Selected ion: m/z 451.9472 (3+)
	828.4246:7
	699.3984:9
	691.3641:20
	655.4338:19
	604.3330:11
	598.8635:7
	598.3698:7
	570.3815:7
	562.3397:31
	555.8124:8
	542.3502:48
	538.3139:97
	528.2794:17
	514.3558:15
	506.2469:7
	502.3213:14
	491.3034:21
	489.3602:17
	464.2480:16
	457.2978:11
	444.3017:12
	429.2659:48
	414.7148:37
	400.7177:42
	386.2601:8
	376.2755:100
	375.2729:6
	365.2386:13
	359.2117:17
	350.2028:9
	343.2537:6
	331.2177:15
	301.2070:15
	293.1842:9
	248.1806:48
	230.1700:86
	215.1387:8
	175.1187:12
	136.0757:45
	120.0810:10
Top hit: (tmt)-AQLIHADK(tmt) (99%)
Error: +1.2 ppm; Backbone bonds with an ion: 7 of 7; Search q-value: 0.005; From protein: Heterochromatin protein 1-binding protein 3 (HP1BP3, Q5SSJ5); Position in protein: 22-29; Organism: Homo sapiens; Precursor neutral mass: 1352.820 Da; Order not fixed by the main ion series: none
Interpreted peaks:
y1: 376.2755
y2: 491.3034
y3: 562.3397
y4: 699.3984
y4++: 350.2028
b1: 301.2070
b2: 429.2659
b3: 542.3502
b4: 655.4338
a3: 514.3558
cleaved tag: 230.1700

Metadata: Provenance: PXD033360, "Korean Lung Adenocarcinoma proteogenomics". The origin of the sample is Homo sapiens. Experimental condition: material: lung tissue; clinical group: never-smoker lung adenocarcinoma without EGFR or ALK alteration; extract: tryptic peptides, high-pH reversed-phase fraction, global proteome; fraction: 7. The protease here was trypsin. Acquisition details: instrument Q Exactive, fragmentation HCD.